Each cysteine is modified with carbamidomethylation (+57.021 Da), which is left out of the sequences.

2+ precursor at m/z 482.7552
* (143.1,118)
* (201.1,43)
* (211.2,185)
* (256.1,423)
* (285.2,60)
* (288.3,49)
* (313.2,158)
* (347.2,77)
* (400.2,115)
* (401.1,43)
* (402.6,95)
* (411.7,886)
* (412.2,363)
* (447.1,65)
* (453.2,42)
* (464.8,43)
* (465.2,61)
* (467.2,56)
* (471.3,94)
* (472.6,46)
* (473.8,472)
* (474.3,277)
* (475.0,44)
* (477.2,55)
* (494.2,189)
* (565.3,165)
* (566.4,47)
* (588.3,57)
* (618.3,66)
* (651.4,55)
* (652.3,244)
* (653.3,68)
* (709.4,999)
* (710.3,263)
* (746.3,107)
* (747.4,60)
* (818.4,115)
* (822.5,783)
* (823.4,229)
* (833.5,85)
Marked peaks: 347.2 y3 | 494.2 y4 | 565.3 y5 | 652.3 y6 | 709.4 y7 | 822.5 y8 | 411.7 y8(2+) | 143.1 b2 | 256.1 b3 | 313.2 b4 | 400.2 b5 | 471.3 b6 | 618.3 b7 | 818.4 b9 | 477.2 y4-NH3 | 453.2 b6-H2O | 285.2 a4 | 473.8 parent-H2O(2+) | 401.1 b5 iso1 | 566.4 y5 iso1 | 653.3 y6 iso1 | 710.3 y7 iso1 | 823.4 y8 iso1
Ranked matches:
#1 AALGSAFAEK (99%)
Modified residues: none
Elemental formula: C43H69N11O14
Share of listed intensity explained: 77%
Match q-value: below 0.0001
Protein: Phosphotransferase (AB1Y20_009144, A0AB34JZI5)
Position in protein: 362-371
Organism: Prymnesium parvum
Measured neutral mass: 963.496 Da

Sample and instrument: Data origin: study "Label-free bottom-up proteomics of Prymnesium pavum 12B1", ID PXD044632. Species of origin: Prymnesium parvum. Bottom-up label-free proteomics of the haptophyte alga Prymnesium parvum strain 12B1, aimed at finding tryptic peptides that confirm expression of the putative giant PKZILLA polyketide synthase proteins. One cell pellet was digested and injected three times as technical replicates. Conditions of this sample: strain: 12B1; material: lyophilized cell pellet; extract: tryptic peptides (urea/SDS lysate). Digest: trypsin. Fragmentation was carried out by CID, with Orbitrap Fusion as the instrument. Fragment masses are of low resolution, good to about 0.5 m/z.